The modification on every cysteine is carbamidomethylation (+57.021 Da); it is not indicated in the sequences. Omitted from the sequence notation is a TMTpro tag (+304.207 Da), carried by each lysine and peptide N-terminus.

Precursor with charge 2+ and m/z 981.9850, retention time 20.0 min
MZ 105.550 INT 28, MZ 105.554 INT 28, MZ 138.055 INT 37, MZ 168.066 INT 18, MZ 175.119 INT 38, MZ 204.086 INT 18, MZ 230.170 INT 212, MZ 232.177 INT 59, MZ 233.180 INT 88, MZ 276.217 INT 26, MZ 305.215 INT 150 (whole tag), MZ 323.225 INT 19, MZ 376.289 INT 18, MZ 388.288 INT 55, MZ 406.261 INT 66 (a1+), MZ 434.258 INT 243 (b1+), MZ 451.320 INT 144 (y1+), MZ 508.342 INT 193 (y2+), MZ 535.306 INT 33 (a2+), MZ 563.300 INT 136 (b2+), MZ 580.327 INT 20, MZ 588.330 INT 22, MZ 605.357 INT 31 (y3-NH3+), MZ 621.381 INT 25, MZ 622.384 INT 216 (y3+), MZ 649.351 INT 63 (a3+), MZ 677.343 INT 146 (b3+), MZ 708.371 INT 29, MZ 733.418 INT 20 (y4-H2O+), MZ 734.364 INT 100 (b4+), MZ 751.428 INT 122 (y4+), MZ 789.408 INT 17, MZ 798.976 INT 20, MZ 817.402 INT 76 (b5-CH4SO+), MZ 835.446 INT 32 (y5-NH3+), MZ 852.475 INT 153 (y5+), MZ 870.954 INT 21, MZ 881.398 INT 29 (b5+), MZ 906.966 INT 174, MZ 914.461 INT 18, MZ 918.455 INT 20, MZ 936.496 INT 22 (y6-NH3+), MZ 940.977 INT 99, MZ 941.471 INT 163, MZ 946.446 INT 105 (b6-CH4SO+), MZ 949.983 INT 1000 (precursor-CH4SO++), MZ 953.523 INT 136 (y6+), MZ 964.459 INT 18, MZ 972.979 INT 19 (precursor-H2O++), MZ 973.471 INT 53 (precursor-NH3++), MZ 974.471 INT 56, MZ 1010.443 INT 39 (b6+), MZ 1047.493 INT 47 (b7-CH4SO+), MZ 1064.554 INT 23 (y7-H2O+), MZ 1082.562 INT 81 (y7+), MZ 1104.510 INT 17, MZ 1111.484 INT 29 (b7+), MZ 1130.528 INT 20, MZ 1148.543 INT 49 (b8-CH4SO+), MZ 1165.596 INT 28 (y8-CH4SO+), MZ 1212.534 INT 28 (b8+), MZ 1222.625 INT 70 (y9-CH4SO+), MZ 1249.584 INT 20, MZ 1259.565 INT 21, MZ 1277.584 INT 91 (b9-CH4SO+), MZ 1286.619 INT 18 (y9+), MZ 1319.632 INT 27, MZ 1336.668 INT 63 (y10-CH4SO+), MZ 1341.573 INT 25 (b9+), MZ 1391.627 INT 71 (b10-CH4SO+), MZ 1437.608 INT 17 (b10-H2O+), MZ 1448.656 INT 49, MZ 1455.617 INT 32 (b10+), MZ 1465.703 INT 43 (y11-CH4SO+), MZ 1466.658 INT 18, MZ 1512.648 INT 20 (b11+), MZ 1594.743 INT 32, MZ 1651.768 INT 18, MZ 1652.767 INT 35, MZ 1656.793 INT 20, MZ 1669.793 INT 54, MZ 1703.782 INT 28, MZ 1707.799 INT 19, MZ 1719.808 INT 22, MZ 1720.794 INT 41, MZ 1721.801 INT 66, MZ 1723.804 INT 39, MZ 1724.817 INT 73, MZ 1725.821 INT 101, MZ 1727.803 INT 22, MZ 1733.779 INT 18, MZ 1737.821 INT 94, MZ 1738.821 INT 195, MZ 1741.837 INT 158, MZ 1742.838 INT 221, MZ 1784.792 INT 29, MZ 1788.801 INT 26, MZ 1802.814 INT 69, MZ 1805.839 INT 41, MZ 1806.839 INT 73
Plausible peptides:
1) EENGM[Oxidation]ETTENGK | 0.99
Mass error: +2.9 ppm | Intensity explained: 57% | Bonds covered: 11 of 11 | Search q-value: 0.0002 | Source protein: Integrator complex subunit 13 (INTS13, Q9NVM9) | Location: 691-702 | Observed mass: 1961.955 Da | Residues whose order the peaks leave open: none

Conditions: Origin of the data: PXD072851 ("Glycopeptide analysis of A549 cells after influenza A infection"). Conditions of this sample: organism: Homo sapiens; influenza A virus; strain: A549; material: cells; fraction: F14. Peptides were produced with trypsin as the protease. Note that fragmentation was by HCD.